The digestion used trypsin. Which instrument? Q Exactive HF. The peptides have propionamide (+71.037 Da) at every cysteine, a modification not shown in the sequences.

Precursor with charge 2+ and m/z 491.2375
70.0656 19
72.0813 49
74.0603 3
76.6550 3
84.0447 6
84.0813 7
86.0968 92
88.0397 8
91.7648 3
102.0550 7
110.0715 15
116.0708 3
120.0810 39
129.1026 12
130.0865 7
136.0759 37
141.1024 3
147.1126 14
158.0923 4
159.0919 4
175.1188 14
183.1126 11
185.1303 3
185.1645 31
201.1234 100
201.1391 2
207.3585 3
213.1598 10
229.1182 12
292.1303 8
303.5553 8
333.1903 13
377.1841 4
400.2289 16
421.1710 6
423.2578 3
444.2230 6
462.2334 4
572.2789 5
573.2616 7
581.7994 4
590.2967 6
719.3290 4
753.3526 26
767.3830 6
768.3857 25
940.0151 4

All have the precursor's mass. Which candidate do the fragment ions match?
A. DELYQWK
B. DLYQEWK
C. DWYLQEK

Option B. In terms of matched b and y ions, the counts are 2 for A, 7 for B and 1 for C.

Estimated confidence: 0.99
Peaks accounted for: y1 at 147.1126, y2 at 333.1903, y3 at 462.2334, y4 at 590.2967, y5 at 753.3526, y5^2 at 377.1841, b2 at 229.1182, y1-18 at 129.1026, y1-17 at 130.0865, y3-18 at 444.2230, y4-18 at 572.2789, y4-17 at 573.2616, a1 at 88.0397, a2 at 201.1234, int YQ at 292.1303, int YQE at 421.1710, E-18 immonium at 84.0447, K-17 immonium at 84.0813, L/I immonium at 86.0968, E immonium at 102.0550, Y immonium at 136.0759, W immonium at 159.0919